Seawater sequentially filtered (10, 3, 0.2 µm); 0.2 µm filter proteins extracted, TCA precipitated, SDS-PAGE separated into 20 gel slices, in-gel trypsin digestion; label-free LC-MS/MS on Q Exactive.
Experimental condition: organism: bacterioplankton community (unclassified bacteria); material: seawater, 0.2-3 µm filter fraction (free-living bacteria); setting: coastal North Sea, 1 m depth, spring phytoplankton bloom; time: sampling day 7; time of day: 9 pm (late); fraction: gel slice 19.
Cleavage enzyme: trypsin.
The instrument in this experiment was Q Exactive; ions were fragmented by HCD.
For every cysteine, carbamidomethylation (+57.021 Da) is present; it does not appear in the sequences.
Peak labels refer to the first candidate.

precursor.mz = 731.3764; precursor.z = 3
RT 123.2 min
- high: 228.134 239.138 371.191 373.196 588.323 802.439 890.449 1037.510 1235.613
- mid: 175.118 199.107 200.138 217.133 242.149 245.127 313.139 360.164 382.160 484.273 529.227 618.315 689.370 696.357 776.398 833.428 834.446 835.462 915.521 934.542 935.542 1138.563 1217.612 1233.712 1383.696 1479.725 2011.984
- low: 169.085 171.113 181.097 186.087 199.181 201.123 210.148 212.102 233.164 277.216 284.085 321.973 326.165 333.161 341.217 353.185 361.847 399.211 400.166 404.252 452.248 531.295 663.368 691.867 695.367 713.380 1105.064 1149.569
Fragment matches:
  171.113 internal TP-CO
  175.118 y1
  181.097 internal TP-H2O
  199.107 internal TP
  200.138 internal LN-CO
  217.133 internal PF-CO
  228.134 internal LN
  239.138 b2-H2O
  242.149 internal LQ
  245.127 internal PF
  341.217 internal LNL
  353.185 b3-H2O
  371.191 b3
  484.273 b4
  531.295 y4
  588.323 y5
  618.315 y12²⁺
  689.370 y6
  695.367 b6-H2O
  696.357 b6-NH3
  713.380 b6
  776.398 y7
  833.428 y8
  890.449 y9
  1037.510 y10
  1138.563 y11
  1217.612 y12-H2O
  1235.613 y12
  1479.725 y14
Putative peptide: [Acetyl]-TLNLQTPFPTFGGSTGGWLR
Conf.: firm
PTMs: acetylation on the N-terminus | Molecular formula: C101H150N26O29 | Error: +0.5 ppm | Bonds covered: 13 of 19 | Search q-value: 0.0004 | Observed mass: 2191.107 Da | Order not shown by the fragments: T1-N3, Q5-T6, P7-F8, G17-L19